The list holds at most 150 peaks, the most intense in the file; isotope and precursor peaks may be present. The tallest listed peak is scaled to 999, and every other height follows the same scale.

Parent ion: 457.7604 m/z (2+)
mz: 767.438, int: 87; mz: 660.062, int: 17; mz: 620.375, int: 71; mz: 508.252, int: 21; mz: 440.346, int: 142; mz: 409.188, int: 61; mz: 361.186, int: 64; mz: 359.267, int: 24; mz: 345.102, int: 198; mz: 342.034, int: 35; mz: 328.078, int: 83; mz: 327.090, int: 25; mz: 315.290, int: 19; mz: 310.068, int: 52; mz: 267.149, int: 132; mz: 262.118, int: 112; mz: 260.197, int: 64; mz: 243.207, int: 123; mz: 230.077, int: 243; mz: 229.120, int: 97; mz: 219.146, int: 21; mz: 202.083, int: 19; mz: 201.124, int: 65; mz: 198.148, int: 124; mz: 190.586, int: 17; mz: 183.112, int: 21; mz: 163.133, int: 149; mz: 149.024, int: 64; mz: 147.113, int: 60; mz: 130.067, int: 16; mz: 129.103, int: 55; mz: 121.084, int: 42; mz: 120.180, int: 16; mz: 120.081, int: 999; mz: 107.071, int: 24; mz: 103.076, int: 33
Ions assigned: 147.113: y1 +K, 260.197: y2 +L, 359.267: y3 +V, 620.375: y5 +NF, 767.438: y6 +F, 409.188: b3 +FFN, 129.103: y1-H2O, 267.149: a2, 262.118: int. FN, 361.186: int. NFV, 120.081: immonium F, 121.084: immonium F 13C
Suggested sequence: FFNFVLK
Probability: 0.99
PTMs: none
Chemical formula: C48H67N9O9
Share of listed intensity explained: 52%
Taxon: Homo sapiens
Neutral mass: 913.506 Da
Order taken from the database: none

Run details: Proteolysis: trypsin. Tandem mass spectra were obtained on Orbitrap Fusion. Processing: isotope clusters collapsed and converted to charge 1; other peaks left as measured.